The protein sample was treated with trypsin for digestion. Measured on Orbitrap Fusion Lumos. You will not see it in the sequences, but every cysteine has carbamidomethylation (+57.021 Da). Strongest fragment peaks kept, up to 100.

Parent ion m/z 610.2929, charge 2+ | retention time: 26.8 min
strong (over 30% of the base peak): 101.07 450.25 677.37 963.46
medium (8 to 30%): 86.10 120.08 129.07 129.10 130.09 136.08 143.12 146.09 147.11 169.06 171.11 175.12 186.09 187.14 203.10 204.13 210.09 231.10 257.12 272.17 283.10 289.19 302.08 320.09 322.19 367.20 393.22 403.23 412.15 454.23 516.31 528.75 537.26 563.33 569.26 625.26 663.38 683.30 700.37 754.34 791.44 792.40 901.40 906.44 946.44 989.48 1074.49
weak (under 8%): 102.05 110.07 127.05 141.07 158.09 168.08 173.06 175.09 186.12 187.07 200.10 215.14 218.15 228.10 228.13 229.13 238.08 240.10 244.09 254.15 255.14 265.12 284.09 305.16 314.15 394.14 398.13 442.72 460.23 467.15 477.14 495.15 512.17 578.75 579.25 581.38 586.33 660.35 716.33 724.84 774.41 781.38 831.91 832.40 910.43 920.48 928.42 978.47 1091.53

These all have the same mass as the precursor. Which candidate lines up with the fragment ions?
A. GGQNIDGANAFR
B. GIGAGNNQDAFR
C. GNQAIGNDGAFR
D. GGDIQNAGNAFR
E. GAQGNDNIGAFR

GAQGNDNIGAFR, choice E. Counting the matched b and y ions gives 3 for A, 5 for B, 4 for C, 3 for D and 13 for E.

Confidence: confident
Peak assignments: 963.46: y9; 450.25: y4; 101.07: a2; 677.37: y6; 129.07: b2; 175.12: y1; 792.40: y7; 537.26: y10-H2O^2; 563.33: y5; 143.12: internal IG-CO; 906.44: y8; 1074.49: y10-NH3; 322.19: y2; 86.10: immonium L/I; 393.22: y3; 120.08: immonium F; 257.12: b3; 171.11: internal IG; 946.44: y9-NH3; 186.09: internal QG; 1091.53: y10; 228.13: internal NI; 314.15: b4; 158.09: y1-NH3; 200.10: internal AQ; 240.10: b3-NH3; 305.16: y2-NH3; 660.35: y6-NH3; 229.13: a3